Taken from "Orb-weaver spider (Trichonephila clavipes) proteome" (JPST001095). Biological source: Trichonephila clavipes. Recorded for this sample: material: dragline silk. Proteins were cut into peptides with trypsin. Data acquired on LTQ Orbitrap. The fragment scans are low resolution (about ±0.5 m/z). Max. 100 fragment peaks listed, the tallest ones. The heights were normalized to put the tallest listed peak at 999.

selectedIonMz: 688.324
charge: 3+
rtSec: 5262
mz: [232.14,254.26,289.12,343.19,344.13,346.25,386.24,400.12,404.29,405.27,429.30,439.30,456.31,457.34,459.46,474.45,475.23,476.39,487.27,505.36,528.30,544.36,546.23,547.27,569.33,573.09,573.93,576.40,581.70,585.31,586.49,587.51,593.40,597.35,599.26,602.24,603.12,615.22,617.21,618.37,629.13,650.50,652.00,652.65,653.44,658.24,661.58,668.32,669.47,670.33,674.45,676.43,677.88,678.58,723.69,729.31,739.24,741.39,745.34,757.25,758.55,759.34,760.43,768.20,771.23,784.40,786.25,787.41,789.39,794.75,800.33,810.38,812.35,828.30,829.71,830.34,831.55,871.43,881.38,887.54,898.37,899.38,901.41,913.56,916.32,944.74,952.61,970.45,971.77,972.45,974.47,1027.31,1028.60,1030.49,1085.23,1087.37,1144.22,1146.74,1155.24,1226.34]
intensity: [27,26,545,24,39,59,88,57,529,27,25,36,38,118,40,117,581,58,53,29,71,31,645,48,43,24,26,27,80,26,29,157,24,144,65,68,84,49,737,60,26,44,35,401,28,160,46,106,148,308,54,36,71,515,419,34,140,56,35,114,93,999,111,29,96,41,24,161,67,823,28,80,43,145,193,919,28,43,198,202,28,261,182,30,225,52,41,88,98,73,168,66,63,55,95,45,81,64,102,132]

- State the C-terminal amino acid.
  Arginine, symbol R.

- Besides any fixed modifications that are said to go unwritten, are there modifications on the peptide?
  No, none to report.

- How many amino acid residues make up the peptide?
  25 residues long.

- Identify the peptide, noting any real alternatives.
  GGYGGLGRGGDSGAAAAAAAADGGR
Certainty: 90%

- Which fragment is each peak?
  y2 232.14
y3 289.12
y4-H2O 386.24
y4 404.29
y4 isotope 405.27
b11++ 474.45
y5 475.23
y5 isotope 476.39
y6 546.23
y6 isotope 547.27
b14++ 581.70
y7-H2O 599.26
y7 or b15++ 617.21
b16++ 652.65
y24+++ 669.47
y8-H2O 670.33
b18++ 723.69
b9-H2O 757.25
y9 759.34
y9 isotope 760.43
b20++ 794.75
y10-H2O 812.35
y10 830.34
y11 901.41
b23++ 916.32
y12 972.45